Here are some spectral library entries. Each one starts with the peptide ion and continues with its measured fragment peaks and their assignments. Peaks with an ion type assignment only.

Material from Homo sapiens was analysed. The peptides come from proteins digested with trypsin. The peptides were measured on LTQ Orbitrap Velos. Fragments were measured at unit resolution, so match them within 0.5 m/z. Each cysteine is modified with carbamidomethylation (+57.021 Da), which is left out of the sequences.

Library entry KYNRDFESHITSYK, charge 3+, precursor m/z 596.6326
418.21	202	y7++
477.37	101	b7++
498.23	112	y4
556.35	284	y9++
589.51	142	b9++
611.45	97	y5
660.31	132	b5-NH3
677.26	146	b5
696.49	127	b11++
749.00	122	y12++
821.71	405	b13++
830.55	999	y13++
953.54	117	b7
Reliability: high

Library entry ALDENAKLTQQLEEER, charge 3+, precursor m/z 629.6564
433.16	38	y3
562.25	109	y4
597.19	20	b6-NH3
606.92	57	b11++
672.88	38	y11++
675.29	60	y5
729.97	78	y12++
792.38	22	b14++
794.53	86	y13++
803.28	63	y6
842.86	63	y14-H2O++
852.00	999	y14++
855.43	23	b8
Reliability: high